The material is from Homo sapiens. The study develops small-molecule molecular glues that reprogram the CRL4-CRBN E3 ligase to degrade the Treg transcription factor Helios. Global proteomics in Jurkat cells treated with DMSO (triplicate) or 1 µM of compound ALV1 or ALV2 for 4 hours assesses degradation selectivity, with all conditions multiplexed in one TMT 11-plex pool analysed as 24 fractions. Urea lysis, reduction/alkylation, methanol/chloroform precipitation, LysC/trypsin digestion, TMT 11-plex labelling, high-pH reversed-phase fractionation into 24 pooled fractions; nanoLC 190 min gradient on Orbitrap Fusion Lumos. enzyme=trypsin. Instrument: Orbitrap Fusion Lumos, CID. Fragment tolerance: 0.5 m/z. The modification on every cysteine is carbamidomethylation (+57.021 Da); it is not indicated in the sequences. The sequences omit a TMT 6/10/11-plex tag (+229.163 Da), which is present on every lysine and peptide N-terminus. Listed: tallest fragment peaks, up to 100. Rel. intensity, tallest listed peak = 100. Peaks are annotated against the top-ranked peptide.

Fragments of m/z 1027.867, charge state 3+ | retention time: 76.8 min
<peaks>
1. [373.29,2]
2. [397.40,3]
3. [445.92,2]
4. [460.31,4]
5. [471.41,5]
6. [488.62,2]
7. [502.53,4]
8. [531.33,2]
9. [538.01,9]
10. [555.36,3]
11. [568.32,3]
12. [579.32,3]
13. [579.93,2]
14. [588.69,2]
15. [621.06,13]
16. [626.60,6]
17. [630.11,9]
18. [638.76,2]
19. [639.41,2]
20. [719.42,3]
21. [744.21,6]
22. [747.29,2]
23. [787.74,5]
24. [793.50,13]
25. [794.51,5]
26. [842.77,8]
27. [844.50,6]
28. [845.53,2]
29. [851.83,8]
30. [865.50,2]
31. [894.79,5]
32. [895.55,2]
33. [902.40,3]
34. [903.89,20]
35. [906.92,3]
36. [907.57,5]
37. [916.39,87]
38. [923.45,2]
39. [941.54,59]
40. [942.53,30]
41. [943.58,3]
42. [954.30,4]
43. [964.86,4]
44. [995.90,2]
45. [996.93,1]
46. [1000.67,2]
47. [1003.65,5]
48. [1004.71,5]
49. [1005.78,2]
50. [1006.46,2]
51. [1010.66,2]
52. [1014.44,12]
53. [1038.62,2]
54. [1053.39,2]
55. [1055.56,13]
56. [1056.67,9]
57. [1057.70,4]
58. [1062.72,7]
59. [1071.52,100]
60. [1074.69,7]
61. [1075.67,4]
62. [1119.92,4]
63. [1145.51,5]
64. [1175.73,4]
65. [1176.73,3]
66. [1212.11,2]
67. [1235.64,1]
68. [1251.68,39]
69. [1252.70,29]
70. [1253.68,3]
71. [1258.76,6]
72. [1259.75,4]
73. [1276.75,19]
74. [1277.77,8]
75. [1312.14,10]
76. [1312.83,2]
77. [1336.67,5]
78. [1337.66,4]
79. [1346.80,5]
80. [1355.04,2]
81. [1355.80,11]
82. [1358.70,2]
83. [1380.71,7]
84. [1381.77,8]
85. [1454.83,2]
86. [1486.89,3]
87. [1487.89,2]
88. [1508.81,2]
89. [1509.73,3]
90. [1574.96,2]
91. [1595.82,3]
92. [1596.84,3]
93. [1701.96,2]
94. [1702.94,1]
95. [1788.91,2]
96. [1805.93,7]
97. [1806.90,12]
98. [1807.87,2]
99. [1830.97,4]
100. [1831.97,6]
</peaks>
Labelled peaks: 373.29 (y3 +PTR), 460.31 (y4 +S), 531.33 (y5 +A), 844.50 (y8 +PSE), 941.54 (y9 +P), 471.41 (y9++), 1055.56 (y10 +N), 1251.68 (y12 +PV), 1380.71 (y13 +E), 1508.81 (y14 +Q), 1595.82 (y15 +S), 1805.93 (y17 +PL), 903.89 (y17++), 1004.71 (y19++ +TT), 568.32 (b4), 793.50 (b6 +PQ), 397.40 (b6++), 445.92 (b7++ +P), 1003.65 (b8 +L), 1074.69 (b9 +A), 538.01 (b9++), 1175.73 (b10 +T), 1276.75 (b11 +T), 1486.89 (b13 +PL), 1701.96 (b15 +SQ), 1830.97 (b16 +E), 916.39 (b16++), 1014.44 (b18++ +PV), 1071.52 (b19++ +N), 1312.14 (b24++), 1258.76 (b11-H2O), 630.11 (b11-H2O++), 794.51 (b6 M+1), 845.53 (y8 M+1), 942.53 (y9 M+1), 1056.67 (y10 M+1), 1075.67 (b9 M+1), 1176.73 (b10 M+1), 1252.70 (y12 M+1), 1277.77 (b11 M+1), 1381.77 (y13 M+1), 1487.89 (b13 M+1), 1596.84 (y15 M+1), 1702.94 (b15 M+1)
Potential peptides:
#1 HGGSPQPLATTPLSQEPVNPPSEASPTR: 99%
Modified residues: only the fixed ones | Theoretical neutral mass: 3080.5730 Da | Explained intensity: 74% | Bond coverage: 17 of 27 | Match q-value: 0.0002 | From protein: Serine/arginine repetitive matrix protein 2 (SRRM2, Q9UQ35) | Protein positions: 374-401 | Species: Homo sapiens